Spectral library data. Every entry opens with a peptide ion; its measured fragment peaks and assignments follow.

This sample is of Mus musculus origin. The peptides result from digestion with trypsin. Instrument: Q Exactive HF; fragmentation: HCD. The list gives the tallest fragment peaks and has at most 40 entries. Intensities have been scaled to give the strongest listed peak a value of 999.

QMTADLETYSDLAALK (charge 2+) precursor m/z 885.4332
120.081 548
129.102 651 y_1-H2O
136.075 561 imm Y
141.102 365
147.112 693 y_1
159.091 390
167.081 854
169.097 875
175.119 803
184.108 883
201.123 402
213.086 542
232.111 609 a_2
243.133 396 LE internal
260.105 375 b_2
260.195 403 y_2
288.118 775 TAD internal
299.170 396
326.119 362
331.233 449 y_3
344.127 681 b_3-NH3
361.152 348 b_3
402.268 419 y_4
515.352 485 y_5
529.208 402 b_5-H2O
530.184 535 b_5-NH3
555.360 344
717.416 425 y_7
857.385 353
880.474 350 y_8
981.523 817 y_9
1018.396 437
1020.440 502
1110.565 793 y_10
1142.613 480
1187.600 808
1223.645 473 y_11
1305.587 370
1503.676 999
1510.766 419 y_14
Est. probability: 0.99

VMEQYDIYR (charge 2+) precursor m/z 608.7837
120.081 158
129.102 234
136.075 209 imm Y
141.102 237
147.112 171
155.117 458
169.097 392
172.071 275
173.128 387
175.119 513 y_1
199.180 348
201.123 134
203.121 445 a_2
226.118 310
227.175 177
252.097 172
270.108 152
271.139 226
295.139 114
313.150 134
323.134 139
341.145 251
355.069 241
451.270 172 y_3
491.246 143
508.287 251
523.782 135
566.293 143 y_4
606.272 143
637.329 382
729.357 195 y_5
748.360 151
749.432 321
765.386 999
857.411 164 y_6
863.387 141
878.470 601
949.507 312
986.455 341 y_7
992.427 186
Est. probability: 0.99